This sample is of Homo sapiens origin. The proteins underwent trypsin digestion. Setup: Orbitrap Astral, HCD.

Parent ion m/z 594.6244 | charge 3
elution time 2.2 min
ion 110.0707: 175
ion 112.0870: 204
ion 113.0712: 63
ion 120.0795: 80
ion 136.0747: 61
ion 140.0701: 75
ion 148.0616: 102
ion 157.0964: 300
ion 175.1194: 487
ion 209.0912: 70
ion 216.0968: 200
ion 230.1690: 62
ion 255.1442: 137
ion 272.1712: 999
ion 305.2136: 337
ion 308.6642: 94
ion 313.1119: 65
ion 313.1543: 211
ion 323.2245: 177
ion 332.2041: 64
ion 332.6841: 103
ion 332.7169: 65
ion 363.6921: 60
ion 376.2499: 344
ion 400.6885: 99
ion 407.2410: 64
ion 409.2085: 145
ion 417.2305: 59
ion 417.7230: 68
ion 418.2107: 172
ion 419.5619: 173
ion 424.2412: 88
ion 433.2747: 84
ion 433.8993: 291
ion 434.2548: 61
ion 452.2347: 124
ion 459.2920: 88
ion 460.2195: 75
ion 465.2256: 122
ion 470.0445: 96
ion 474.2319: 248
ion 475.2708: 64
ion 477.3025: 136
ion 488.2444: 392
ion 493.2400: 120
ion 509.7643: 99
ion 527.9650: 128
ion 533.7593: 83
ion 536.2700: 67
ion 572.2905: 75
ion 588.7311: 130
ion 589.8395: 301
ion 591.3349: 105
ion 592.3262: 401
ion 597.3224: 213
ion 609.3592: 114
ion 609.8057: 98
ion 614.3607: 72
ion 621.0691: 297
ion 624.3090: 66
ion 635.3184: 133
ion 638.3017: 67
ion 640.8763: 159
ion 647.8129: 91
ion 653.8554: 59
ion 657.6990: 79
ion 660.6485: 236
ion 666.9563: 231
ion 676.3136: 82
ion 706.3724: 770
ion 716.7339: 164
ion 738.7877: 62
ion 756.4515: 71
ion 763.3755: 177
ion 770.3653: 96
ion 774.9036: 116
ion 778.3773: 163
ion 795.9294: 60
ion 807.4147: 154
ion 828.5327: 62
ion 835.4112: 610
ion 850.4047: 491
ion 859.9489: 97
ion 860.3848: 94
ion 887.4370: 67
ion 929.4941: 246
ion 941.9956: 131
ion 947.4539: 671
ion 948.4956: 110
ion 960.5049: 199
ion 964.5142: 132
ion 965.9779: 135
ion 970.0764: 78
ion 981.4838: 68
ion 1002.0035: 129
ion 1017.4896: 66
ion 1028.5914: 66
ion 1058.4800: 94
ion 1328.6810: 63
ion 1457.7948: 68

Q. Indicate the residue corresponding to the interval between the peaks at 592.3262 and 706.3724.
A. They sit 114.0462 apart, and that matches asparagine (N) (residue mass 114.0429).

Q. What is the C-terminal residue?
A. Arginine, written R.

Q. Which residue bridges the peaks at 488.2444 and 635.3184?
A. The observed gap, 147.0740, agrees with the residue mass of phenylalanine (F), 147.0684.

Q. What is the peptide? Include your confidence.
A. (tmtpro)-ATDNEPSQFSEPR
ID confidence: secure, 99%
Runners-up: n/a

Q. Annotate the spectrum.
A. 272.1712 y2, 706.3724 b4, 947.4539 y8, 835.4112 b5, 850.4047 y7, 175.1194 y1, 592.3262 b3, 488.2444 y4, 376.2499 b1, 305.2136 whole tag, 474.2319 y8^2+, 112.0870 imm R-NH3, 763.3755 y6, 807.4147 a5, 255.1442 y2-NH3, 477.3025 b2, 635.3184 y5, 465.2256 y8-H2O^2+, 1058.4800 y9-H2O, 459.2920 b2-H2O, 120.0795 imm F, 460.2195 int. PSQF

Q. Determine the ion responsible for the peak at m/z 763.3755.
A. Peak at m/z 763.3755, assigned y6: the last 6 residues (QFSEPR), charge 1+.

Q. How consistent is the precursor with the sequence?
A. Calculated m/z: 594.6257; error: -2.2 ppm.

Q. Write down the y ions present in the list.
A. y1, y2, y4, y5, y6, y7 and y8.